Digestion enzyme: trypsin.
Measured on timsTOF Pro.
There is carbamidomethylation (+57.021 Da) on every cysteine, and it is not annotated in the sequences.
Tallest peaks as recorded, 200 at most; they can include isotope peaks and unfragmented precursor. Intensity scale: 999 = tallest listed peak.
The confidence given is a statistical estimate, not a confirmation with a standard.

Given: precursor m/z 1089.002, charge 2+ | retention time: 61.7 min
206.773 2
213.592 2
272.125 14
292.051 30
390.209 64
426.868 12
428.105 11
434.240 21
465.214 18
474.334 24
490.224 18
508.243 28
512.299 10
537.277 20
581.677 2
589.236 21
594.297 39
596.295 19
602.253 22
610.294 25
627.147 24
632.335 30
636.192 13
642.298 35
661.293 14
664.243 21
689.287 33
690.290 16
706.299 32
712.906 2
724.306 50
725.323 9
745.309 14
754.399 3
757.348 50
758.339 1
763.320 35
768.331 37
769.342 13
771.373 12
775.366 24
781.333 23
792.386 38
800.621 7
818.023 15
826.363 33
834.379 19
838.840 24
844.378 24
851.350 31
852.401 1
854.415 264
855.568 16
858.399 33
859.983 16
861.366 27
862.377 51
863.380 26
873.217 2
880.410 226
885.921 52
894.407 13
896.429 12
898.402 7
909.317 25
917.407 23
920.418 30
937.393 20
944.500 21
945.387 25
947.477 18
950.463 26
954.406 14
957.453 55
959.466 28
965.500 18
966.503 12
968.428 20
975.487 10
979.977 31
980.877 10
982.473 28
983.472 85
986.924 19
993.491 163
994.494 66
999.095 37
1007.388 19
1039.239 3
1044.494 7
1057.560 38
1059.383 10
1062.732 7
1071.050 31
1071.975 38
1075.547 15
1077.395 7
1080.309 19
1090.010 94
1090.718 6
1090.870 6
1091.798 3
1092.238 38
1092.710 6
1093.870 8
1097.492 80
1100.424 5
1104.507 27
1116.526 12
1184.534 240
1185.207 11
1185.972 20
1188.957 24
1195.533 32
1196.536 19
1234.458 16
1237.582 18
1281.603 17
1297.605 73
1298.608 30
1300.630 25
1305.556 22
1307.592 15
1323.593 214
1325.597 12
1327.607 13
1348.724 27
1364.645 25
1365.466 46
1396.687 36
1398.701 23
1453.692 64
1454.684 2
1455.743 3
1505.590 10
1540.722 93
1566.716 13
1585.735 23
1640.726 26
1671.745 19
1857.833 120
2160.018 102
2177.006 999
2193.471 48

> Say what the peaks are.
y3 +NTR 390.21 | y4 +F 537.28 | y5 +G 594.30 | y6 +Y 757.35 | y7 +P 854.42 | y8 +Q 982.47 | y9 +D 1097.49 | y10 +S 1184.53 | y11 +L 1297.61 | y12 +V 1396.69 | y13 +G 1453.69 | y14 +S 1540.72 | y16(2+) +TE 885.92 | y17 +S 1857.83 | b5 508.24 | b7 +ES 724.31 | b8 +G 781.33 | b9 +V 880.41 | b10 +L 993.49 | b12 +SD 1195.53 | b13 +Q 1323.59 | b16 +PYG 1640.73 | y17-H2O(2+) 920.42 | b5-H2O 490.22 | b7-H2O 706.30 | b8-H2O 763.32 | b9-H2O 862.38 | b10-H2O 975.49 | b15-NH3 1566.72 | a9 852.40 | p 2177.01 | int(PYGF) 465.21 | b9-H2O M+1 863.38 | b10 M+1 994.49 | b12 M+1 1196.54 | y11 M+1 1298.61 | y13 M+1 1454.68

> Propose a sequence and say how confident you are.
GYVSTESGVLSDQPYGFNTR 0.99